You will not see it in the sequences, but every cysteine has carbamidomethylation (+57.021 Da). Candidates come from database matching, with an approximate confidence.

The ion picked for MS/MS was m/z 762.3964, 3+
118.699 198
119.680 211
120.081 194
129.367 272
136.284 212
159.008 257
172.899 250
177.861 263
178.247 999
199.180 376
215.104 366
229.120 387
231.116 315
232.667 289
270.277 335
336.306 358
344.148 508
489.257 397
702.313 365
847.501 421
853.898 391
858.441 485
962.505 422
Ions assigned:
344.148 b3
858.441 y16++
962.505 y18-H2O++
215.104 b2
120.081 imm(F)
Match: VDEILTAAEAIFHQLSASQNK
Confidence: toss-up, 60%
Precursor neutral mass: 2284.167 Da

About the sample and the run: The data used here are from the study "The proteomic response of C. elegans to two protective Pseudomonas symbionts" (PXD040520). The sample was prepared from Caenorhabditis elegans. The sample: material: whole body; genotype: wild type; treatment: Pseudomonas lurida MYb11; time: 12 h post L4 (young adult); medium: peptone-free medium plates. The digestion used trypsin. Run on Orbitrap Fusion Lumos, fragmented with HCD.